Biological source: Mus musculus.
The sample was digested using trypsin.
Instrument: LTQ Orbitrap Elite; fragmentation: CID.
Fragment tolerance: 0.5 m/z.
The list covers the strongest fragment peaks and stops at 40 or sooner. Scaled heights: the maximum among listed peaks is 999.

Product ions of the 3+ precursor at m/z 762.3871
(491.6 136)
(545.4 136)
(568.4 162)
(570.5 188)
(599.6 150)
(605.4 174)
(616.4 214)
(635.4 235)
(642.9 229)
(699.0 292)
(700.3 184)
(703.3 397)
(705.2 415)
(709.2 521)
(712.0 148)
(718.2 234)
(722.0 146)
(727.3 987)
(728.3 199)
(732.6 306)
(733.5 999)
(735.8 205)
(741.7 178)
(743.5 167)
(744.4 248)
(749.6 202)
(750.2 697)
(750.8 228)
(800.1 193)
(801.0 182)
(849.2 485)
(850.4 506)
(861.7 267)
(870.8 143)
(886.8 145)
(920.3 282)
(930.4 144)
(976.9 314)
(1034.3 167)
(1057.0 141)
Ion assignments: 545.4 y5 | 616.4 y6 | 703.3 y7 | 709.2 y13^2 | 718.2 b13^2 | 850.4 y8 | 870.8 b16^2 | 920.3 b17^2 | 976.9 b18^2
Top candidate: IK[Carboxymethyl]VGDPAEDFGTFFSAVIDAK (25%)
Precursor neutral mass: 2284.139 Da